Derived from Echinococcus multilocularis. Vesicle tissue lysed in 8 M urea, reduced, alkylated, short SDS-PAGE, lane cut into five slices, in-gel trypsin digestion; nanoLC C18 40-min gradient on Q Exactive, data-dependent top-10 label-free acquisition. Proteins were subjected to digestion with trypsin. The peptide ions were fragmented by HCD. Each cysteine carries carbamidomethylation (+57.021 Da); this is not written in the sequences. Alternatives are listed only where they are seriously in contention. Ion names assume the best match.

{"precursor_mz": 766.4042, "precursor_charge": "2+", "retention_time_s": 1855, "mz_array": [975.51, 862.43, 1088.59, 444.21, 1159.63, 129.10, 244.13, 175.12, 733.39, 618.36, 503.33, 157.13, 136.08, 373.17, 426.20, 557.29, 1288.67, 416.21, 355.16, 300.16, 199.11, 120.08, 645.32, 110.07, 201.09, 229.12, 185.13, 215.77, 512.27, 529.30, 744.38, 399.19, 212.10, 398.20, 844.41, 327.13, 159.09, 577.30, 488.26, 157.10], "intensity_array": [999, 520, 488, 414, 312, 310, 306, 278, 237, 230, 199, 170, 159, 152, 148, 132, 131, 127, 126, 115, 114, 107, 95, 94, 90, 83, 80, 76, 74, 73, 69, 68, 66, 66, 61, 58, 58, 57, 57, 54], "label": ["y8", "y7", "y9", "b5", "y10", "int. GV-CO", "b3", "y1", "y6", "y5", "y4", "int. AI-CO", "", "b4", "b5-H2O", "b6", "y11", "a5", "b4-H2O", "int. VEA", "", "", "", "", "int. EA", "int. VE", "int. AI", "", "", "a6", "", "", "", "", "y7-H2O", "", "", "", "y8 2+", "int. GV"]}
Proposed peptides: {"SGVEAIIEDDVTKR": 0.99}
Calculated monoisotopic mass: 1530.7890 Da; Precursor mass error: +3.2 ppm; Explained intensity: 84%; From protein: Glycerol 3 phosphate acyltransferase 3 (EmuJ_000573200, A0A068Y0W2); Species: Echinococcus multilocularis; Precursor neutral mass: 1530.794 Da